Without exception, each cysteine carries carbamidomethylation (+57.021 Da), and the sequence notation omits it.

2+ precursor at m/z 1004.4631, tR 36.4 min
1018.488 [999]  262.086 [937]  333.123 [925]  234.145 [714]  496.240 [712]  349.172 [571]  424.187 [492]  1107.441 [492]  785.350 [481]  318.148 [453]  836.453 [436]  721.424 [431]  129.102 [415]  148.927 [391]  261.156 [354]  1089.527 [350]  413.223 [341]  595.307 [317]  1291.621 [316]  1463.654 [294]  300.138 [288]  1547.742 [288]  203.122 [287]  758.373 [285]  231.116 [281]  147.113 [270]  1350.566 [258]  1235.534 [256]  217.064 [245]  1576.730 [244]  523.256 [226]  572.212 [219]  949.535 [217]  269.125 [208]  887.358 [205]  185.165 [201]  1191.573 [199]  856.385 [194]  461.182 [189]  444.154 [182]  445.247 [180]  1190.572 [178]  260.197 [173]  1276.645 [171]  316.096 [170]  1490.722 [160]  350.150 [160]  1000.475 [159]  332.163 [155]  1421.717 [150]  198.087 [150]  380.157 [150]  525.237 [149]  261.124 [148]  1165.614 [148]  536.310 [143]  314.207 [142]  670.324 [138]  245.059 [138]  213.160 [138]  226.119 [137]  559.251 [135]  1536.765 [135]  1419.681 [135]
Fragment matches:
y(1) +K 147.113
y(2) +S 234.145
y(3) +N[Deamidated] 349.172
y(4) +F 496.240
y(5) +V 595.307
y(6) +Y 758.373
y(8) +PY 1018.488
y(9) +A 1089.527
y(10) +T 1190.572
y(11) +T 1291.621
y(12) +Q 1419.681
y(13) +A 1490.722
y(14) +G 1547.742
b(2) +M[Oxidation]N 262.086
b(3) +A 333.123
b(4) +Q 461.182
y(1)-H2O 129.102
y(8)-H2O 1000.475
b(2)-CH4SO 198.087
b(2)-NH3 245.059
b(3)-CH4SO 269.125
b(3)-NH3 316.096
b(4)-NH3 444.154
b(6)-NH3 572.212
internal PY 261.124
internal APY 332.163
internal PYY 424.187
internal PYYV 523.256
internal YVFN[Deamidated] 525.237
internal PYYVF 670.324
internal PYYVFN[Deamidated] 785.350
y(10) M+1 1191.573
Matches:
1. M[Oxidation]NAQGAQTTAPYYVFN[Deamidated]SK (prob. 99%)
Modified residues: oxidation on M1 and deamidation on N16 | Elemental formula: C88H130N22O30S | Calculated monoisotopic mass: 2006.9044 Da | Precursor mass error: +3.6 ppm | Explained intensity: 58% | Cleavages seen: 15 of 17 | Measured neutral mass: 2006.912 Da

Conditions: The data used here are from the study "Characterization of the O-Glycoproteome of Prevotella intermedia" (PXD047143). The sample derives from Prevotella intermedia ATCC 25611 = DSM 20706. Enzyme: trypsin. Data were collected on Orbitrap Fusion Lumos.